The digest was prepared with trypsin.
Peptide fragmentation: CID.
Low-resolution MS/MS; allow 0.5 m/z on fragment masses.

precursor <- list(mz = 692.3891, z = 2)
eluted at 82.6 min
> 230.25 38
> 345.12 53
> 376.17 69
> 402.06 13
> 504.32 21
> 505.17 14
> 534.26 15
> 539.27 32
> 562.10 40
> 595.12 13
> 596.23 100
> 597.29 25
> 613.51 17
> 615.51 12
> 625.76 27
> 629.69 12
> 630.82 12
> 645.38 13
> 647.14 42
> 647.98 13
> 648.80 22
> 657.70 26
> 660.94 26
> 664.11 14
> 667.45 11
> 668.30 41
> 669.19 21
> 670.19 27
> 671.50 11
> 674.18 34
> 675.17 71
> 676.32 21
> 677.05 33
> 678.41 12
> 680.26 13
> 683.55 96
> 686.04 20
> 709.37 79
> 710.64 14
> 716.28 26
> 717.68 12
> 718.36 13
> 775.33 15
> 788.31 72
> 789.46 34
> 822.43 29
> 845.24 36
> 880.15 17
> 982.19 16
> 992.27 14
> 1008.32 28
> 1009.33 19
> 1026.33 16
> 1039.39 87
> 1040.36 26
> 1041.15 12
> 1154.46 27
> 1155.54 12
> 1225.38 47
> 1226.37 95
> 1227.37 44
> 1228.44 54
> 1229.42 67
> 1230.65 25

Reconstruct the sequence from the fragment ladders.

With a charge of 2+, the precursor at m/z 692.3891 amounts to 1382.764 Da as a neutral molecule.

y ladder, starting at 19.018 for water plus a proton, read from the C-terminus:
y1 376.17: +357.15 = K(+229.16)
y2 539.27: +163.10 = Y
y3 596.23: +56.96 = G
y4 709.37: +113.14 = L/I
y5 822.43: +113.06 = L/I
y7 1039.39: +216.96 = a gap (could be C(+57.02) + G, in either order)
Step from the last y ion to MH+: 344.38 = D with the terminal +229.16

b series, read from the N-terminus, starting from a proton (1.007):
b1 345.12: +344.11 = D with the terminal +229.16
b2 402.06: +56.94 = G
b3 562.10: +160.04 = C(+57.02)
b4 675.17: +113.07 = L/I
b5 788.31: +113.14 = L/I
b6 845.24: +56.93 = G
b7 1008.32: +163.08 = Y
MH+ less water exceeds the last b ion by 357.44, corresponding to K(+229.16)

With a calculated mass of 1382.763 Da, [TMT6plex]-DGC[Carbamidomethyl]ILGYK[TMT6plex] is the matched peptide. The ladders do not distinguish L from I.

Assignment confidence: very strong
Fragment annotation: 345.12 (b1), 376.17 (y1), 402.06 (b2), 534.26 (a3), 539.27 (y2), 562.10 (b3), 596.23 (y3), 597.29 (y3 iso1), 675.17 (b4), 676.32 (b4 iso1), 683.55 (parent-H2O^2), 709.37 (y4), 788.31 (b5), 789.46 (b5 iso1), 822.43 (y5), 845.24 (b6), 1008.32 (b7), 1009.33 (b7 iso1), 1039.39 (y7), 1040.36 (y7 iso1)